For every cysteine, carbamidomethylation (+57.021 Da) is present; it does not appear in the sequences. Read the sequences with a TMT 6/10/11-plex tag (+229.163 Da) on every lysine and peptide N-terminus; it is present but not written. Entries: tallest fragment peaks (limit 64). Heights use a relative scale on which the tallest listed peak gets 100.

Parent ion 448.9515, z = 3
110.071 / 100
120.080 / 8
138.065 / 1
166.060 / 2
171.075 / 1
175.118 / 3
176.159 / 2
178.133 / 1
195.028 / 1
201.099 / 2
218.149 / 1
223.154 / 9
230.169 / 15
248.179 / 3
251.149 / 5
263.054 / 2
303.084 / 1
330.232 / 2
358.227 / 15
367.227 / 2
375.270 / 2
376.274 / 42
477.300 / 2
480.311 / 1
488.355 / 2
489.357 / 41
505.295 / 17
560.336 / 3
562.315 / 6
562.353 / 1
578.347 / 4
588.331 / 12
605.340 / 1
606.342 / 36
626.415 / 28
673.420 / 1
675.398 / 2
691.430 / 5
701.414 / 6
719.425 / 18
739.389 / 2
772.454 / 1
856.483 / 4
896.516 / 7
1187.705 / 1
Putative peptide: QFTIHIK (confident)
Mass error: -0.3 ppm
Share of listed intensity explained: 87%
Bonds covered: 6 of 6
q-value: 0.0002
Precursor neutral mass: 1343.833 Da
Annotated peaks: 110.07 is immonium H | 120.08 is immonium F | 223.15 is internal IH-CO | 230.17 is tag ion | 251.15 is internal IH | 330.23 is a1+ | 358.23 is b1+ | 376.27 is y1+ | 477.30 is a2+ | 489.36 is y2+ | 505.30 is b2+ | 578.35 is a3+ | 588.33 is b3-H2O+ | 606.34 is b3+ | 626.42 is y3+ | 691.43 is a4+ | 701.41 is b4-H2O+ | 719.43 is b4+ | 856.48 is b5+

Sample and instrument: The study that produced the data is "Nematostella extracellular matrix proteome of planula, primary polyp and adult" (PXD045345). Sample organism: Nematostella vectensis. Recorded for this sample: material: decellularized mesoglea (extracellular matrix). Protease used: trypsin. The instrument in this experiment was Q Exactive.